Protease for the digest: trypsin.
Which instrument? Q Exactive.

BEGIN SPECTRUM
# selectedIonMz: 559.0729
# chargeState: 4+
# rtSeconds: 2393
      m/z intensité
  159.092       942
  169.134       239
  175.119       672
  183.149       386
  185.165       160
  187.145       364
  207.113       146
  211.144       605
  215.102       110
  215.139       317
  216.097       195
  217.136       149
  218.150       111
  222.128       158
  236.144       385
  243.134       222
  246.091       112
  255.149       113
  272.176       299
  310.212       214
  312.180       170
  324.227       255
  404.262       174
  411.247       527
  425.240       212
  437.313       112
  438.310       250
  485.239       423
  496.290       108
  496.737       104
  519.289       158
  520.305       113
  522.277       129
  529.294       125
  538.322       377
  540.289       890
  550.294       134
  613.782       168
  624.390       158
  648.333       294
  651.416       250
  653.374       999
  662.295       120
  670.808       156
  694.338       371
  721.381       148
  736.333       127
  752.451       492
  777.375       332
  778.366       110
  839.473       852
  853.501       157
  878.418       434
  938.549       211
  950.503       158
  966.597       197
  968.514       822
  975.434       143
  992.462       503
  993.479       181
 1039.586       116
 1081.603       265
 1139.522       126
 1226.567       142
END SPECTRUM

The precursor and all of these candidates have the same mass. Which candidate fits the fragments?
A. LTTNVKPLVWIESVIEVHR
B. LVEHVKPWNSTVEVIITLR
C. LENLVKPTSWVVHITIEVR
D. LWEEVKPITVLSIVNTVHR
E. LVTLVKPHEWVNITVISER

LTTNVKPLVWIESVIEVHR, listed as A.

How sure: 99%
Assigned peaks:
- 175.119: y1
- 312.180: y2
- 411.247: y3
- 540.289: y4
- 653.374: y5
- 752.451: y6
- 839.473: y7
- 968.514: y8
- 1081.603: y9
- 215.139: b2
- 529.294: b5
- 966.597: b9
- 522.277: y4-H2O
- 950.503: y8-H2O
- 187.145: a2
- 183.149: int(PL-CO)
- 211.144: int(PL)
- 216.097: int(TN)
- 243.134: int(IE)
- 310.212: int(PLV)
- 438.310: int(VKPL)
- 496.290: int(PLVW)
- 159.092: imm. W